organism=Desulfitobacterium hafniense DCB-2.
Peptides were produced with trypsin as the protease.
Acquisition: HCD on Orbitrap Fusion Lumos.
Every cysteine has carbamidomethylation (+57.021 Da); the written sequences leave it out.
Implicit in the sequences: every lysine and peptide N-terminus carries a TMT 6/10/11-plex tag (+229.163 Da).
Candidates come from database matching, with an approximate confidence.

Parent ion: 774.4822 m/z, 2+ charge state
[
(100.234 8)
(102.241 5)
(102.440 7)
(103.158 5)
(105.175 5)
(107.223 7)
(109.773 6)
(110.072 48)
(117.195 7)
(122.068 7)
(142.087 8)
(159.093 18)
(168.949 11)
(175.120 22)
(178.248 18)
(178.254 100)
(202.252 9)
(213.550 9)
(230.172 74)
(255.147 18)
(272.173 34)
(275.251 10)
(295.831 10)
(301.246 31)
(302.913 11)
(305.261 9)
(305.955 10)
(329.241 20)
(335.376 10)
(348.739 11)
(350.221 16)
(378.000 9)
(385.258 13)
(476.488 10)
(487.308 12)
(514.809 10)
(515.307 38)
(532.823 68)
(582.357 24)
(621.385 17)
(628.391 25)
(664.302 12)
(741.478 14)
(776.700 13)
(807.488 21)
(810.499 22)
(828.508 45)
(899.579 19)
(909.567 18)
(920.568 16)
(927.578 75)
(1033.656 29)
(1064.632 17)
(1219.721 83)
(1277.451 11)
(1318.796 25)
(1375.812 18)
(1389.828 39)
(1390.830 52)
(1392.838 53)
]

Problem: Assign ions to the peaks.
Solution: 175.120 = y1 +R, 272.173 = y2 +P, 385.258 = y3 +I, 621.385 = y5 +HV, 807.488 = y7 +SV, 920.568 = y8 +I, 1033.656 = y9 +L, 1219.721 = y11 +GE, 329.241 = b1 +V, 515.307 = b3 +GE, 628.391 = b4 +L, 741.478 = b5 +I, 828.508 = b6 +S, 927.578 = b7 +V, 1064.632 = b8 +H, 532.823 = b8^2, 582.357 = b9^2 +V, 255.147 = y2-NH3, 810.499 = b6-H2O, 909.567 = b7-H2O, 301.246 = a1, 487.308 = a3, 899.579 = a7, 350.221 = int. HVI, 110.072 = immonium H, 230.172 = intact tag

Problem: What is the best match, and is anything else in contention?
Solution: VGELISVHVIPR
Confidence in the match: confident

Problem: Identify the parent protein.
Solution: Microcompartments protein (Dhaf_4890, B8G0E8), residues 69 to 80 (other genes whose proteins hold it: 1).

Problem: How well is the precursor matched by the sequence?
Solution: Theoretical m/z = 774.4772, thus error = +6.5 ppm.

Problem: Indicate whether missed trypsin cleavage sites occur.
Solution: None were missed.